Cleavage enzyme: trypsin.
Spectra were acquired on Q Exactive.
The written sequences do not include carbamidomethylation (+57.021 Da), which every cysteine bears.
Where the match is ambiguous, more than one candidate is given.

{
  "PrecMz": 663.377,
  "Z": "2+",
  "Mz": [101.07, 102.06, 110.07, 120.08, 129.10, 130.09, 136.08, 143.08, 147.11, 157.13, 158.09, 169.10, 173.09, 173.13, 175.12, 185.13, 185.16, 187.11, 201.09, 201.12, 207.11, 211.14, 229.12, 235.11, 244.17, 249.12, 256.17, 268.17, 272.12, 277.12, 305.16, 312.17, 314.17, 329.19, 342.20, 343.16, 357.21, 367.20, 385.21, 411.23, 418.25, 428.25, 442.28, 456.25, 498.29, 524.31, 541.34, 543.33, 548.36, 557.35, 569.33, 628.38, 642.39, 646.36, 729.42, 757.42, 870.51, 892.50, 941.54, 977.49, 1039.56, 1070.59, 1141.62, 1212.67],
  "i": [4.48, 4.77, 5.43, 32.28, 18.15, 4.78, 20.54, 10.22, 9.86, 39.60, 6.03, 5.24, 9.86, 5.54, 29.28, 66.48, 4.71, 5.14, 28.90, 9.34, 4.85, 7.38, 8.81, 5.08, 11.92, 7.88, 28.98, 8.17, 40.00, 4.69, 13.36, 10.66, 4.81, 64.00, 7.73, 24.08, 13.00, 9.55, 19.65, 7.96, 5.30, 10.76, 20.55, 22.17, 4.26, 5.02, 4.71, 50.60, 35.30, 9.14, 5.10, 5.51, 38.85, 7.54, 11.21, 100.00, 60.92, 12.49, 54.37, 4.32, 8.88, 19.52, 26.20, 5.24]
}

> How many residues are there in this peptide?
It contains 13 residues.

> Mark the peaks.
E immonium at 102.06, int AA at 143.08, a2 at 157.13, y1-NH3 at 158.09, int AE-CO at 173.09, int VT-CO at 173.13, y1 at 175.12, b2 at 185.13, int AE at 201.09, int VT at 201.12, int LP at 211.14, int ID at 229.12, b3 at 256.17, int LPG at 268.17, int AAE at 272.12, y3-NH3 at 312.17, int EAI at 314.17, y3 at 329.19, int AAEA at 343.16, a4 at 357.21, b4-H2O at 367.20, b4 at 385.21, a5 at 428.25, y4 at 442.28, b5 at 456.25, a6 at 541.34, y5 at 543.33, b6 at 569.33, y6 at 642.39, y7 at 757.42, y8 at 870.51, y9 at 941.54, y10 at 1070.59, y11 at 1141.62, y12 at 1212.67

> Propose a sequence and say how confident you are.
  LAAEAIDVTLPGR: 99%